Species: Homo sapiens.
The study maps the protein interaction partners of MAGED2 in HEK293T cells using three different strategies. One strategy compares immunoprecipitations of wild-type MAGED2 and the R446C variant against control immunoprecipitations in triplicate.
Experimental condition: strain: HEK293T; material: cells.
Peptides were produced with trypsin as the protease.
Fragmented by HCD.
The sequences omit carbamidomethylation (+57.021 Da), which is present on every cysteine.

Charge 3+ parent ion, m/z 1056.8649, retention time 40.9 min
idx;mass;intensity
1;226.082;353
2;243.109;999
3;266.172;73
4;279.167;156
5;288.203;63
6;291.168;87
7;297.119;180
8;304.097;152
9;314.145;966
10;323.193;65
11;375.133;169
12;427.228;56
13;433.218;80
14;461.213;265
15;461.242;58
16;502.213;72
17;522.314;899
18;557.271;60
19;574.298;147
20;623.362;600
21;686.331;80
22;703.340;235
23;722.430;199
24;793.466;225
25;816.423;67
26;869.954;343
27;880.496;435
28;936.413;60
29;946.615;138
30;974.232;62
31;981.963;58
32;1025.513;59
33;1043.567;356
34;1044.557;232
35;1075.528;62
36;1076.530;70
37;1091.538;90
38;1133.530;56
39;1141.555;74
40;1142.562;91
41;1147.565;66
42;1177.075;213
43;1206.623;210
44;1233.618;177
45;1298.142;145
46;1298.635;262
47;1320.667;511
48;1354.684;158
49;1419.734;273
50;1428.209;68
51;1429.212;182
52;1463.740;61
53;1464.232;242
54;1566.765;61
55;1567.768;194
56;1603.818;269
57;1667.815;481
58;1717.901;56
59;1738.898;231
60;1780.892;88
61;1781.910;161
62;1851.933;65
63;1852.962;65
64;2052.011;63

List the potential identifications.
NQAFLELATEEAAITM(ox)VNYYSAVTPHLR
Conf.: 0.99

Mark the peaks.
288.203 -> y2, 522.314 -> y4, 623.362 -> y5, 722.430 -> y6, 793.466 -> y7, 880.496 -> y8, 1043.567 -> y9, 1206.623 -> y10, 1320.667 -> y11, 1419.734 -> y12, 1566.765 -> y13, 1667.815 -> y14, 1780.892 -> y15, 1851.933 -> y16, 2052.011 -> y18, 1141.555 -> y20++, 1177.075 -> y21++, 1233.618 -> y22++, 1298.142 -> y23++, 1354.684 -> y24++, 1428.209 -> y25++, 1463.740 -> y26++, 243.109 -> b2, 314.145 -> b3, 461.213 -> b4, 574.298 -> b5, 703.340 -> b6, 816.423 -> b7, 1603.818 -> y14-CH4SO, 226.082 -> b2-NH3, 297.119 -> b3-NH3, 557.271 -> b5-NH3, 433.218 -> a4, 461.242 -> internal AFLE, 1298.635 -> y23++ isotope, 1781.910 -> y15 isotope